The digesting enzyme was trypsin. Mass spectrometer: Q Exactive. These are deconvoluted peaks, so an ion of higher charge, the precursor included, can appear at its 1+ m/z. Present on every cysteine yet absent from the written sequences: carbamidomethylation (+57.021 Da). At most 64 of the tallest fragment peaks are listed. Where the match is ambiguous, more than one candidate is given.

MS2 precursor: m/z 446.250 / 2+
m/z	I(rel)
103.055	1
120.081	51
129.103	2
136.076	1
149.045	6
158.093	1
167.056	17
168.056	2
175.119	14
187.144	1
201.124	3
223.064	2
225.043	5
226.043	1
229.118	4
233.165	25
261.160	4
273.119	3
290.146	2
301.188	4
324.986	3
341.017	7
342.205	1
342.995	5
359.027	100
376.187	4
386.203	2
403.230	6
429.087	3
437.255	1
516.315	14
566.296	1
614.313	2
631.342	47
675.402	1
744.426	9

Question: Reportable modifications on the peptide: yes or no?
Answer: None.

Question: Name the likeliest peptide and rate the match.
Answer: FLDIIDR [99%]

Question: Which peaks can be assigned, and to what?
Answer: 175.119 [y1] | 290.146 [y2] | 403.230 [y3] | 516.315 [y4] | 631.342 [y5] | 744.426 [y6] | 261.160 [b2] | 376.187 [b3] | 158.093 [y1-NH3] | 273.119 [y2-NH3] | 386.203 [y3-NH3] | 614.313 [y5-NH3] | 233.165 [a2] | 201.124 [int(LD-CO)] | 229.118 [int(LD)] | 342.205 [int(LDI)] | 120.081 [F immonium]

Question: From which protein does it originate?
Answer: Uncharacterized protein (Tb04.2H8.1280, D6XFL2), residues 520 to 526.

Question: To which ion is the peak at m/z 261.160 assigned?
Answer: The peak at m/z 261.160 is assigned to b2, which represents the first 2 residues (FL), charge 1+.

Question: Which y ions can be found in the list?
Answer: y1, y2, y3, y4, y5 and y6.